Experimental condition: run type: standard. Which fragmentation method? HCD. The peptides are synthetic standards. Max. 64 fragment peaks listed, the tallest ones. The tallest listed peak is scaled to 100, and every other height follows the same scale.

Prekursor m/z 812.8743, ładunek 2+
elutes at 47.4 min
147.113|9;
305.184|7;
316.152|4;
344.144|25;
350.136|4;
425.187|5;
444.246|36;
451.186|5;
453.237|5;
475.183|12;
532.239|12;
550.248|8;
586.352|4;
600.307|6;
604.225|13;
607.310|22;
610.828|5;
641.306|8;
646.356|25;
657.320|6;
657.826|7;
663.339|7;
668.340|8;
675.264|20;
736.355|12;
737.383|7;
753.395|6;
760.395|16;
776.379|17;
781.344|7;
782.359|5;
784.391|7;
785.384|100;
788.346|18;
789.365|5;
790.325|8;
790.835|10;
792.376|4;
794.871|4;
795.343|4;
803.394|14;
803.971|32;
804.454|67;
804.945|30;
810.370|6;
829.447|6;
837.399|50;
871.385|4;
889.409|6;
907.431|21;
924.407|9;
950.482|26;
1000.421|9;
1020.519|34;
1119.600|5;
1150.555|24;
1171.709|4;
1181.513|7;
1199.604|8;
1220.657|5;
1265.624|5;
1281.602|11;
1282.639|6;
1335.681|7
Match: DDLMEALTEYPEAK (prob. 99%)
Mods: none | Chemical formula: C70H109N15O27S | Theoretical neutral mass: 1623.7338 Da | Precursor mass error: +0.1 ppm | Observed mass: 1623.734 Da | Residues whose order the peaks leave open: D1-L3, P11-A13
Fragment matches: [(147.113, "y1"), (316.152, "a3"), (344.144, "b3"), (444.246, "y4"), (475.183, "b4"), (604.225, "b5"), (607.310, "y5"), (641.306, "y11++"), (675.264, "b6"), (736.355, "y6"), (788.346, "b7"), (837.399, "y7"), (871.385, "b8-H2O"), (889.409, "b8"), (950.482, "y8"), (1000.421, "b9-H2O"), (1150.555, "y10"), (1181.513, "b10"), (1281.602, "y11")]